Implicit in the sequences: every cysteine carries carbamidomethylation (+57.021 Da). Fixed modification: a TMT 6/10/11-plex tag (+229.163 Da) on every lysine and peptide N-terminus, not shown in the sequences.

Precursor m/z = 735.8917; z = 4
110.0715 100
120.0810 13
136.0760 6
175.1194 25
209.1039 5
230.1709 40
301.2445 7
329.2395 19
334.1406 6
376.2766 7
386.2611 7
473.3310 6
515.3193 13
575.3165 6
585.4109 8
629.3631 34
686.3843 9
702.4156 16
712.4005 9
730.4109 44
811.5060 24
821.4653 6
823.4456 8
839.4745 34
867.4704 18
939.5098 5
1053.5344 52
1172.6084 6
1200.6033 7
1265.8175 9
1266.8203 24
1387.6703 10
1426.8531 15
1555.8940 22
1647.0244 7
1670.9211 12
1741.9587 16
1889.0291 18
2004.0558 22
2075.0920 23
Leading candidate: VWNTHADFADECPKPELLAIR
Match confidence: 0.99
Mods: only the fixed ones
Calculated mass: 2939.5369 Da
Error: +0.3 ppm
Explained intensity: 68%
Bonds covered: 11 of 20
Source protein: Ran-specific GTPase-activating protein (RANBP1, P43487)
Precursor neutral mass: 2939.538 Da
Cleavage: one end was not made by the enzyme
Assignments: immonium H = 110.0715, immonium F = 120.0810, y1 = 175.1194, int(HA) = 209.1039, tag ion = 230.1709, a1 = 301.2445, b1 = 329.2395, int(ADF) = 334.1406, b2 = 515.3193, y5 = 585.4109, b3 = 629.3631, a4 = 702.4156, b4-H2O = 712.4005, b4 = 730.4109, y7 = 811.5060, a5 = 839.4745, b5 = 867.4704, b7 = 1053.5344, a8 = 1172.6084, b8 = 1200.6033, y9 = 1265.8175

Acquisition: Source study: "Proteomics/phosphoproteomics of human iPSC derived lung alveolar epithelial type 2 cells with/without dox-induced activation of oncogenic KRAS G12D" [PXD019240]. The sample under study is from Homo sapiens. Sample details: strain: iPSC line with NKX2-1 GFP and SFTPC tdTomato reporters; material: iPSC-derived alveolar epithelial type 2 cells; genotype: doxycycline-inducible KRAS G12D in AAVS1; extract: whole proteome; tmt mix: doxycycline vs vehicle. enzyme=trypsin. Acquisition instrument: Q Exactive HF-X. Charge deconvolution was applied to those fragments whose charge was readable.